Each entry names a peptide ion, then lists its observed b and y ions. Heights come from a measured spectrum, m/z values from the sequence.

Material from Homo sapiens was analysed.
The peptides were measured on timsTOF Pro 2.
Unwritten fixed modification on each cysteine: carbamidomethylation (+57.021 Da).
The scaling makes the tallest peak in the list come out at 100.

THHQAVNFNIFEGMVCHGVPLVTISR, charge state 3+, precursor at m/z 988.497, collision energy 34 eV
375.235; 99 = y3
376.173; 84 = b3
476.283; 44 = y4
575.268; 84 = b5
785.488; 47 = y7
941.578; 56 = y9
1078.637; 70 = y10
1145.577; 75 = y20++
1238.667; 74 = y11
1244.604; 49 = b22++
1294.659; 100 = y23++

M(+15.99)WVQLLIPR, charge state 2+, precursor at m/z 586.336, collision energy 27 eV
272.172; 57 = y2
334.122; 54 = b2
385.256; 49 = y3
433.190; 51 = b3
498.340; 58 = y4
611.424; 19 = y5
674.333; 54 = b5
739.482; 100 = y6
787.417; 39 = b6
838.551; 37 = y7
900.501; 35 = b7
1024.630; 40 = y8

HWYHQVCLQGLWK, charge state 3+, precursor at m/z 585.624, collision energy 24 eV
376.667; 75 = b5++
426.201; 79 = b6++
487.209; 49 = b3
503.298; 89 = y4
562.758; 53 = b8++
566.303; 62 = y9++
624.268; 46 = b4
626.788; 80 = b9++
631.356; 73 = y5
655.298; 58 = b10++
711.840; 100 = b11++
744.440; 71 = y6
752.326; 66 = b5
809.403; 90 = y12++
904.471; 81 = y7
1003.539; 55 = y8
1131.598; 44 = y9

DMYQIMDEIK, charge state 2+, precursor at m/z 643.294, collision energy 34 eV
247.075; 46 = b2
410.138; 30 = b3
504.266; 100 = y4
538.197; 28 = b4
635.307; 78 = y5
748.391; 25 = y6
782.321; 50 = b6
876.450; 33 = y7
1039.513; 35 = y8

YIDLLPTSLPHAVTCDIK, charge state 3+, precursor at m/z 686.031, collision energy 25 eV
277.155; 39 = b2
392.182; 21 = b3
505.266; 100 = b4
618.350; 41 = b5
620.821; 34 = y11++
719.872; 77 = y13++
776.414; 32 = y14++
806.408; 27 = y7
832.956; 30 = y15++
890.469; 64 = y16++
947.011; 11 = y17++
1040.519; 22 = y9

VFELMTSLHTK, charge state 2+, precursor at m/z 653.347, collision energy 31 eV
247.144; 56 = b2
376.187; 80 = b3
385.219; 100 = y3
489.271; 99 = b4
585.336; 97 = y5
686.383; 77 = y6
817.424; 94 = y7
930.508; 75 = y8
1058.534; 53 = b9
1059.550; 44 = y9
1206.619; 50 = y10

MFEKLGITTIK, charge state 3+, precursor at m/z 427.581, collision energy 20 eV
408.159; 21 = b3
437.292; 24 = y8++
462.292; 18 = y4
501.813; 31 = y9++
511.273; 25 = b9++
575.348; 100 = y10++
575.376; 2 = y5
632.398; 12 = y6
706.359; 8 = b6
745.482; 21 = y7
819.443; 12 = b7
873.577; 12 = y8
920.491; 8 = b8
1002.619; 16 = y9

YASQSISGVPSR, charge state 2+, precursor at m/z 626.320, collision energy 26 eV
235.108; 89 = b2
359.204; 91 = y3
450.198; 68 = b4
458.272; 90 = y4
515.294; 86 = y5
537.230; 94 = b5
602.326; 88 = y6
650.314; 35 = b6
715.410; 61 = y7
737.346; 63 = b7
794.368; 76 = b8
802.442; 75 = y8
893.436; 78 = b9
930.500; 48 = y9
990.489; 34 = b10
1017.532; 100 = y10
1077.521; 63 = b11
1088.569; 54 = y11

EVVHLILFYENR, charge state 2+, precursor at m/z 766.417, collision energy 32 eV
229.118; 79 = b2
465.246; 100 = b4
578.330; 60 = b5
691.414; 27 = b6
728.336; 62 = y5
841.420; 39 = y6
951.566; 27 = b8
954.504; 36 = y7
1204.647; 33 = y9
1303.716; 20 = y10